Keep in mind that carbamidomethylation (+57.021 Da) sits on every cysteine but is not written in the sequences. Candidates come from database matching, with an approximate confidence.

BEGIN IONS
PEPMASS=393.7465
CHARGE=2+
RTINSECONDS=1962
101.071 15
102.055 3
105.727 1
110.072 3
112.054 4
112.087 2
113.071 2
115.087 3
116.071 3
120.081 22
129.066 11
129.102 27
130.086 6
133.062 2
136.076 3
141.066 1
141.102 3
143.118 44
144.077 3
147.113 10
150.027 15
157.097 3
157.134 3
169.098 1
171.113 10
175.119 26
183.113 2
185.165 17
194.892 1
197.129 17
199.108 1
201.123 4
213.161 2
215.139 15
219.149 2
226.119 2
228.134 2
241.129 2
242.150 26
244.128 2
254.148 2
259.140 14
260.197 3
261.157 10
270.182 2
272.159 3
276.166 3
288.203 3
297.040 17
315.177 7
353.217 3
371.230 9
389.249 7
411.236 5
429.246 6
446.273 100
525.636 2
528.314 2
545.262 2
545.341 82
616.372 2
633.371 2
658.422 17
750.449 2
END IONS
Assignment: GALVGLTR - 0.99
Chemical formula: C34H63N11O10
Error: +3.2 ppm
Matched intensity: 74%
Bond coverage: 6 of 7
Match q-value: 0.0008
Protein: Glycerol kinase (glpK, S6A903)
Precursor neutral mass: 785.478 Da
Residues the ladder does not order: G1-A2
Peak assignments: 446.27 = y4, 545.34 = y5, 143.12 = int(GL-CO), 129.10 = int(VG-CO), 175.12 = y1, 242.15 = b3, 197.13 = int(LT-H2O), 185.17 = int(LV-CO), 658.42 = y6, 101.07 = a2, 215.14 = int(LT), 259.14 = y2-NH3, 129.07 = b2, 171.11 = int(GL), 371.23 = int(VGLT), 389.25 = y3, 429.25 = y4-NH3, 272.16 = int(GLT), 276.17 = y2, 157.10 = int(VG), 528.31 = y5-NH3, 112.09 = imm. R-NH3, 270.18 = int(LVG), 213.16 = int(LV), 254.15 = int(GLT-H2O)

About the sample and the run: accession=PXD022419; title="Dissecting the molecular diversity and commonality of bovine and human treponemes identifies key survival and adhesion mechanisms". Recorded for this sample: organism: Treponema pedis; material: cell pellet. The peptides result from digestion with trypsin. Recorded on Q Exactive.